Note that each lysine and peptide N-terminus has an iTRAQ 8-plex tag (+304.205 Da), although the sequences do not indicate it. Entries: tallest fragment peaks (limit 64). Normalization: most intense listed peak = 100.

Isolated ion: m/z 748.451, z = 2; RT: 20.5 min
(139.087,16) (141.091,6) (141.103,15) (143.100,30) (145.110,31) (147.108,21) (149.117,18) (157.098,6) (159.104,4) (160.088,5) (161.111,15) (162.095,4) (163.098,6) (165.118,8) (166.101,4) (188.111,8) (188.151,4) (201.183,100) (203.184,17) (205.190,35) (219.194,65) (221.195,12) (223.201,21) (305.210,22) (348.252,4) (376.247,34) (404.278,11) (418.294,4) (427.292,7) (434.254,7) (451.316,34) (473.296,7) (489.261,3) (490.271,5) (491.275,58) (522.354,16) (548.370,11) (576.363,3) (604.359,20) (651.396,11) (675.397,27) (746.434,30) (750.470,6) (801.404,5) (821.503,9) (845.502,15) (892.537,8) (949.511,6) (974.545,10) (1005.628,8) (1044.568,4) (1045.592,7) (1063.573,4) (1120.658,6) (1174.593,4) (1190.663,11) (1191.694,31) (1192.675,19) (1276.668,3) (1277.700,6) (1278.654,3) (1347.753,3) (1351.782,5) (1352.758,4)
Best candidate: ADLAAVEAK
Confidence: secure
Formula: C52[13C]14H114N16[15N]2O20; Matched intensity: 35%; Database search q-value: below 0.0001; Protein's organism: Acanthochromis polyacanthus; Neutral mass: 1494.887 Da; Residues whose order the peaks leave open: none
Assigned peaks: 305.21 cleaved tag | 348.25 a1+ | 376.25 b1+ | 451.32 y1+ | 491.28 b2+ | 522.35 y2+ | 576.36 a3+ | 604.36 b3+ | 651.40 y3+ | 675.40 b4+ | 746.43 b5+ | 750.47 y4+ | 821.50 y5+ | 845.50 b6+ | 892.54 y6+ | 974.55 b7+ | 1005.63 y7+ | 1045.59 b8+ | 1120.66 y8+

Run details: The sample originates from Acanthochromis polyacanthus. Whole brain proteins from AllPrep flow-through, acetone precipitated, urea lysis, trypsin digestion, Sep-Pak desalting, iTRAQ 8-plex labelling of pooled samples, SCX fractionation into 15 fractions, nanoLC-MS/MS on Q Exactive HF, positive mode, top-10 HCD, three technical replicates. Recorded for this sample: material: whole brain; time: juvenile, 5 weeks old; extract: protein, tryptic peptides, SCX fractionated; mixed channels: control and elevated CO2 (short-term, long-term, inter-generational) for sensitive and tolerant parental phenotypes. The peptides result from digestion with trypsin. The experiment used Q Exactive HF as its mass spectrometer.